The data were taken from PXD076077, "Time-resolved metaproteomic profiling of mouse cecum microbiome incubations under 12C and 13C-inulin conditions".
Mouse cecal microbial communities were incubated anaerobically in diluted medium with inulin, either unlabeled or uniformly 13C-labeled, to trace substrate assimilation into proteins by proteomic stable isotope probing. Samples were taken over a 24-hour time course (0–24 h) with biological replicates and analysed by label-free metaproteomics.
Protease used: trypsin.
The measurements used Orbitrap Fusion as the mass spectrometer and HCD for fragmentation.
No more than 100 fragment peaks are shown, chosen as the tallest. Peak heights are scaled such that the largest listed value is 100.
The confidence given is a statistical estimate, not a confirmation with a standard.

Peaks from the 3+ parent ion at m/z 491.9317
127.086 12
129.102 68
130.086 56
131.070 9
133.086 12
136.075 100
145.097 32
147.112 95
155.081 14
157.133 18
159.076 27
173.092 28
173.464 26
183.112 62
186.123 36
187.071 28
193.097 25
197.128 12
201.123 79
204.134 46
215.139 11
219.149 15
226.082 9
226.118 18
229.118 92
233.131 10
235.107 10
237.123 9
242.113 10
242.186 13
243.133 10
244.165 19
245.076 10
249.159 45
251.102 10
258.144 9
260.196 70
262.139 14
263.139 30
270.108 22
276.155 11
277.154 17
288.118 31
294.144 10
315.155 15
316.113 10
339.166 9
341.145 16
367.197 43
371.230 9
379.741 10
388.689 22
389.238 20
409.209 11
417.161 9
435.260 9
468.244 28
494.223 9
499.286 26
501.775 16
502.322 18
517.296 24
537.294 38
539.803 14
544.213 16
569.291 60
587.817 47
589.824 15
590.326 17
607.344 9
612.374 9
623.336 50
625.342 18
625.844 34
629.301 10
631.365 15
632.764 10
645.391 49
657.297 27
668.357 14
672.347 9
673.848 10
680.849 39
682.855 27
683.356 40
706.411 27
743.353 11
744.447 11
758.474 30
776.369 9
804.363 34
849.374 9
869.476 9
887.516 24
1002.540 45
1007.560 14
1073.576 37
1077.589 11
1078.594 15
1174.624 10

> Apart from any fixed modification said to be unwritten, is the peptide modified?
None to report.

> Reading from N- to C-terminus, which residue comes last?
It is lysine (K).

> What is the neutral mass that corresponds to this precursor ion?
1472.773 Da, which is the difference m/z − 1.00728 multiplied by 3.

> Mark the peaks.
147.112  y1
229.118  b2
201.123  a2
260.196  y2
129.102  y1-18
130.086  y1-17
623.336  y11(2+)
645.391  y5
587.817  y10(2+)
1002.540  y8
680.849  y12(2+)
537.294  y9(2+)
1073.576  y9
288.118  DAT internal
758.474  y6
499.286  y4-18
517.296  y4
887.516  y7
270.108  DAT-18 internal
389.238  y3
501.775  y8(2+)
242.186  y2-18
316.113  ADE internal
379.741  y6(2+)
1174.624  y10
435.260  y7-18(2+)
371.230  y3-18
417.161  TADE internal

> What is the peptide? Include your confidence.
LDATADEIKQEIK
Certainty: near certain, 99%
Runners-up: none in contention
Likely interfering peptide: GYEHGIFVTTYGK (3+, m/z 491.25): y2 204.134, y3 367.197, y4 468.244, b5 544.213, y5 569.291, b6 657.297, y6 668.357, b7 804.363